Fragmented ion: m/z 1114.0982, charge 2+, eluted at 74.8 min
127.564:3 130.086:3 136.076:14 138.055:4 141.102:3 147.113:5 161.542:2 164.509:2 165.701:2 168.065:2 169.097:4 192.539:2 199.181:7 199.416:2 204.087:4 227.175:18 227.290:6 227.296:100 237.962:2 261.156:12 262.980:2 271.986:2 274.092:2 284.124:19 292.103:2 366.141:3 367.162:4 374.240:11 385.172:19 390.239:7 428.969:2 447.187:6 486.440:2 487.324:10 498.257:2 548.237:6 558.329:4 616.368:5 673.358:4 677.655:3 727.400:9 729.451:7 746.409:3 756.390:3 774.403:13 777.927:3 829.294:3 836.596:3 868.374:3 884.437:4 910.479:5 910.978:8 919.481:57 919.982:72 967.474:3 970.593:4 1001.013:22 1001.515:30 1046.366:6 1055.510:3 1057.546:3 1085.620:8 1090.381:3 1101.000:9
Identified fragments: 130.09 = y1-NH3, 136.08 = imm. Y, 141.10 = internal PA-CO, 147.11 = y1, 169.10 = internal PA, 199.18 = a2, 227.18 = b2, 261.16 = y2, 284.12 = internal PAD, 374.24 = y3, 385.17 = internal PADT, 390.24 = b3, 447.19 = internal YPAD, 487.32 = y4, 558.33 = b5, 616.37 = y5, 673.36 = b6, 727.40 = y13++, 729.45 = y6, 746.41 = a7, 756.39 = b7-H2O, 774.40 = b7, 777.93 = y14++, 910.48 = y17-H2O++, 910.98 = y17-H2O++ iso1, 919.48 = y17++, 919.98 = y17++ iso1, 970.59 = y8, 1001.01 = y18++, 1001.52 = y18++ iso1, 1057.55 = y19++, 1085.62 = y9
Rank 1: LLYPADTPVGN[+0.9840]DQLLEILNK
How sure: 0.95
Other candidates: -
Precursor error: +1.6 ppm; Intensity explained: 66%; Backbone bonds with an ion: 14 of 19; Species: Homo sapiens; Stretches of unproven order: P4-A5, P8-N11, Q13-L14

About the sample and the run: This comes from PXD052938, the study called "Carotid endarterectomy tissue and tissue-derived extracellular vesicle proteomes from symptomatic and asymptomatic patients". Species: Homo sapiens. Carotid endarterectomy specimens from symptomatic and asymptomatic patients were dissected into the maximally diseased plaque zone and adjacent marginal zones. Extracellular vesicles were isolated from each region and profiled by label-free proteomics alongside a subset of intact tissues. The aim is to see how the plaque vesicle proteome differs by symptom status and tissue region. Enzyme used for proteolysis: trypsin. Spectra were acquired by HCD fragmentation; the instrument was Orbitrap Exploris 480.